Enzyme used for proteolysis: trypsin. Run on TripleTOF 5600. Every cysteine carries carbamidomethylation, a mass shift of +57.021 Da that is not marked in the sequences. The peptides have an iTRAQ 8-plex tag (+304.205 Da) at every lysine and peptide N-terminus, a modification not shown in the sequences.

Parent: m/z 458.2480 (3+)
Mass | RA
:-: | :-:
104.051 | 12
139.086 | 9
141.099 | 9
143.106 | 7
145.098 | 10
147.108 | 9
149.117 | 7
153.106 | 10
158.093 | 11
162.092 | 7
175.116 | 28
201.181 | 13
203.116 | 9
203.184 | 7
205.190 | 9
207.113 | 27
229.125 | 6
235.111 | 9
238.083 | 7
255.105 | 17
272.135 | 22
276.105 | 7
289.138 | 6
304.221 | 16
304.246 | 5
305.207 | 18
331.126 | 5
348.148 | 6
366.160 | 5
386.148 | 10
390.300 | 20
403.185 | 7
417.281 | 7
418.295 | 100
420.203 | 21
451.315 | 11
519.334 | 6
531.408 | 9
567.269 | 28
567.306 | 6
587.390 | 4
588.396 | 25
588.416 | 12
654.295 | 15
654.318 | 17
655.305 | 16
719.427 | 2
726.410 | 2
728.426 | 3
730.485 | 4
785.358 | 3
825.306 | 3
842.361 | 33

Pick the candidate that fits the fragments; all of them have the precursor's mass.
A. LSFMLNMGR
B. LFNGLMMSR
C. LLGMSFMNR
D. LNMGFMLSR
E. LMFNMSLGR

Final answer: C, LLGMSFMNR. Number of matched b and y ions: 2 for A, 2 for B, 8 for C, 2 for D and 2 for E.

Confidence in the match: high
Matched peaks: 175.12 = y1 +R | 420.20 = y3 +MN | 567.27 = y4 +F | 654.30 = y5 +S | 785.36 = y6 +M | 842.36 = y7 +G | 418.30 = b1 +L | 588.40 = b3 +LG | 158.09 = y1-17 | 272.14 = y2-17 | 390.30 = a1 | 104.05 = imm(M)